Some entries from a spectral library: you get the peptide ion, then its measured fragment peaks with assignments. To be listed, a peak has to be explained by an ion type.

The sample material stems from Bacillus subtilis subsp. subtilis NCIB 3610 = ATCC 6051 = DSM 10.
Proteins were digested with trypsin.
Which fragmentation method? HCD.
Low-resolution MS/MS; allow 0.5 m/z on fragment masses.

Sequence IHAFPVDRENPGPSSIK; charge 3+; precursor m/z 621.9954
-----
m/z:223.2; intensity:303; assignment:a2
m/z:251.1; intensity:999; assignment:b2
m/z:322.1; intensity:556; assignment:b3
m/z:333.1; intensity:245; assignment:b6++
m/z:347.1; intensity:179; assignment:y3
m/z:469.2; intensity:128; assignment:b4
m/z:542.9; intensity:163; assignment:y10++
m/z:584.4; intensity:538; assignment:y16+++
m/z:685.3; intensity:180; assignment:y7
m/z:698.4; intensity:864; assignment:y13++
m/z:772.0; intensity:541; assignment:y14++
m/z:807.3; intensity:662; assignment:y15++
-----
Reliability: 0.99